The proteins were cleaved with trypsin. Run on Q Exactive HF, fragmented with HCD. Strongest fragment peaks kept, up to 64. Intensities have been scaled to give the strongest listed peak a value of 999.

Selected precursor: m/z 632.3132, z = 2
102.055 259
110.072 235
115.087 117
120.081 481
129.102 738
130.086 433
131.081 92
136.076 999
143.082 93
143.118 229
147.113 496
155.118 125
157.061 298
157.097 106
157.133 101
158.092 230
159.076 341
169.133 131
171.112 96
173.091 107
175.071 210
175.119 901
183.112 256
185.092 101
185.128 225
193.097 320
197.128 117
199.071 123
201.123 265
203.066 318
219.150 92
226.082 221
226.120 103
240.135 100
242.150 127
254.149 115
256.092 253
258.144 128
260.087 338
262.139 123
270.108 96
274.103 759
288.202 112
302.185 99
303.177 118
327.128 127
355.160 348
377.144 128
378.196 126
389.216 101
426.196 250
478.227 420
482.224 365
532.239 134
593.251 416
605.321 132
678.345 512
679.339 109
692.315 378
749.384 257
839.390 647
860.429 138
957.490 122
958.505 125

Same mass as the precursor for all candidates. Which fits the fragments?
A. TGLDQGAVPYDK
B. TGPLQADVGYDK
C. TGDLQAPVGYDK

Answer: C

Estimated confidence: secure, 99%
Peak identities:
129.10 y1-18
130.09 y1-17
131.08 a2
136.08 imm. Y
147.11 y1
159.08 b2
254.15 internal PVG
256.09 b3-18
262.14 y2
274.10 b3
482.22 y4
532.24 internal PVGYD
678.35 y6
749.38 y7